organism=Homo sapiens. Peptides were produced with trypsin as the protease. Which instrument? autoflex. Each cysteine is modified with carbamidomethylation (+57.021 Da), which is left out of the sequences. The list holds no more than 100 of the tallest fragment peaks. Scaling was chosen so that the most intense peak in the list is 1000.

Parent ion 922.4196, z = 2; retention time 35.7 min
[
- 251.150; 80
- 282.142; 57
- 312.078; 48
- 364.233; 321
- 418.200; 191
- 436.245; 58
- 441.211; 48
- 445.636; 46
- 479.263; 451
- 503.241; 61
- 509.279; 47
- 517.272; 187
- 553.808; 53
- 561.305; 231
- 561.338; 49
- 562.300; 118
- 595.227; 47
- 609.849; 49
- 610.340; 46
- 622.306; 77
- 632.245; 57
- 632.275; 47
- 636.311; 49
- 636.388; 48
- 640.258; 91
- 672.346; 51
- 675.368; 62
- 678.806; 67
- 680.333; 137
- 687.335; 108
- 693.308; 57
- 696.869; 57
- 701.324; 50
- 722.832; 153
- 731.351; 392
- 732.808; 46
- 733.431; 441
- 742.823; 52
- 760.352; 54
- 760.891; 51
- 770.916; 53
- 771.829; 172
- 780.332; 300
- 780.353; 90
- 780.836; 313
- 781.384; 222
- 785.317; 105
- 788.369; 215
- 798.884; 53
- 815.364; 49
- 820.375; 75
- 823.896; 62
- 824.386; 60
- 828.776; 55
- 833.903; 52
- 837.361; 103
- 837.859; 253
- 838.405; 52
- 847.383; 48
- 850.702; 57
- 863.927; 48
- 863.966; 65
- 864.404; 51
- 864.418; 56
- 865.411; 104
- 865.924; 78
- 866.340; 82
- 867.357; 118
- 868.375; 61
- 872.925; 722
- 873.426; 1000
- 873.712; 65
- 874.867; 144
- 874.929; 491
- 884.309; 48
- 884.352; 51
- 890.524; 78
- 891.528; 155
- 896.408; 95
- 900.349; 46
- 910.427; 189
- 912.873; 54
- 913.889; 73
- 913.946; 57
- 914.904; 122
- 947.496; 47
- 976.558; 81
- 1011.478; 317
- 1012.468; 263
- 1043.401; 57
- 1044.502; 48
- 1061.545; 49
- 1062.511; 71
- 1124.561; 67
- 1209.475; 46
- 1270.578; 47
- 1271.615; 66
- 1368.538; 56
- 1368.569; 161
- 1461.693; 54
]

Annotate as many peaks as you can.
418.200 [y3] | 517.272 [y4] | 622.306 [b7-H3PO4] | 680.333 [y5] | 731.351 [y13-H3PO4 2+] | 771.829 [y13-NH3 2+] | 780.332 [y13 2+] | 780.836 [y13 2+ isotope] | 781.384 [y6] | 788.369 [y14-H3PO4 2+] | 823.896 [y15-H3PO4 2+] | 837.361 [y14 2+] | 873.426 [precursor-H3PO4 2+] | 910.427 [y7] | 913.889 [precursor-NH3 2+] | 1011.478 [y8] | 1124.561 [y9] | 1461.693 [y13-H3PO4]

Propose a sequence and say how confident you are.
VANPS(ph)GNLTETYVQDR
P(correct): 0.98

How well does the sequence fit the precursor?
The theoretical value, m/z 922.4147, yields a relative error of +5.3 ppm.

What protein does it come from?
Filamin-A (FLNA, P21333), residues 1297 to 1312.